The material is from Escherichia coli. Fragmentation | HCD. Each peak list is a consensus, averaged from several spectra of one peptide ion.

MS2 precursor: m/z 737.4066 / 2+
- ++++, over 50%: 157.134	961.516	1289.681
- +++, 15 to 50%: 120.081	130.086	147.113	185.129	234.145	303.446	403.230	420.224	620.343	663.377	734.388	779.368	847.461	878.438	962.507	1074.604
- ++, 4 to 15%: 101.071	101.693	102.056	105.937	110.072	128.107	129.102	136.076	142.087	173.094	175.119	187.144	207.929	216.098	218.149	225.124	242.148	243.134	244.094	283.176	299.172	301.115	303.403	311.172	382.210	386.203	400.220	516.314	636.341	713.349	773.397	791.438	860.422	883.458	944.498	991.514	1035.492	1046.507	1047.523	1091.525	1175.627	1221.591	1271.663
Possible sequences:
1) AIGGTLNLNSLWSK | 99%
Modified residues: none
Elemental formula: C66H108N18O20
Theoretical neutral mass: 1472.7987 Da
From protein: Probable outer membrane usher protein EcpC (ecpC, P77802)
Species: Escherichia coli
Residues whose order the peaks leave open: A1-I2, S10-L11
Fragment ions: 129.102 (y_1-H2O); 130.086 (y_1-NH3); 147.113 (y_1); 157.134 (a_2); 185.129 (b_2); 216.098 (internal GGT); 234.145 (y_2); 242.148 (b_3); 299.172 (b_4); 382.210 (b_5-H2O); 386.203 (internal GTLN); 400.220 (b_5); 420.224 (y_3); 620.343 (y_5); 636.341 (y_12-H2O++); 734.388 (y_6); 847.461 (y_7); 944.498 (y_8-NH3); 961.516 (y_8); 962.507 (y_8 isotope); 1074.604 (y_9); 1175.627 (y_10); 1271.663 (y_12-H2O); 1289.681 (y_12)